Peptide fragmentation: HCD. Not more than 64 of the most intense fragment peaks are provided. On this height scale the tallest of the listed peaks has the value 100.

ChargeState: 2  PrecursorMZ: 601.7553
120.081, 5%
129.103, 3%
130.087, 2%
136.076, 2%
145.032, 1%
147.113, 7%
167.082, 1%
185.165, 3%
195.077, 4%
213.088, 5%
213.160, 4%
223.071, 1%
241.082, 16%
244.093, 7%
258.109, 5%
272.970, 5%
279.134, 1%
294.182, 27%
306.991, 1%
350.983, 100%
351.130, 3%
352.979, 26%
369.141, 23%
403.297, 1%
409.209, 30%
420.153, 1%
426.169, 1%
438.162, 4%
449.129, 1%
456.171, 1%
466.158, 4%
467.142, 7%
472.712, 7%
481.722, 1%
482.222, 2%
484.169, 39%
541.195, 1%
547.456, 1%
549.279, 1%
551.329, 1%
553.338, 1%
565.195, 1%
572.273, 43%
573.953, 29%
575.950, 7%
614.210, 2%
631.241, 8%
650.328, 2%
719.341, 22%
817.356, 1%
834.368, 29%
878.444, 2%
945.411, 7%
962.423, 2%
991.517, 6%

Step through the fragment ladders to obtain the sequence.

From precursor m/z 601.7553 and charge 2+, the neutral mass comes to 1201.496 Da.

y series, reading in from the C-terminus, initial value water plus a proton (19.018):
y1 147.113: +128.095 = K
y2 294.182: +147.069 = F
y3 409.209: +115.027 = D
y4 572.273: +163.064 = Y
y5 719.341: +147.068 = F
y6 834.368: +115.027 = D
y7 962.423: +128.055 = Q
What is left from the last y ion to MH+: 240.08 = a gap that this step does not resolve

b ladder (N-terminus first), start = proton (1.007):
b? 241.082: +240.075 = a gap that this step does not resolve
b? 369.141: +128.059 = Q
b? 484.169: +115.028 = D
b? 631.241: +147.072 = F

That gives [240.075 Da]QDFYDFK; these steps do not settle the rest.

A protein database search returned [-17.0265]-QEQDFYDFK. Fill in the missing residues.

[-17.0265]-QE accounts for the 240.075 gap (calc. 240.075).
The peptide's calculated mass is 1201.493 Da.

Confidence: 0.99
Interpreted peaks: y4 (572.273) | b4 (484.169) | y3 (409.209) | y6 (834.368) | y2 (294.182) | b3 (369.141) | y5 (719.341) | b2 (241.082) | b5 (631.241) | y1 (147.113) | b4-NH3 (467.142) | internal QD (244.093) | y7-H2O(2+) (472.712) | imm F (120.081) | internal EQ (258.109) | a2 (213.088) | b4-H2O (466.158) | y1-H2O (129.103) | b3-H2O (351.130) | y7 (962.423) | b5-NH3 (614.210) | imm Y (136.076) | y1-NH3 (130.087) | internal DFY (426.169) | internal DFYD (541.195) | a4 (456.171) | y7(2+) (481.722) | b2-H2O (223.071)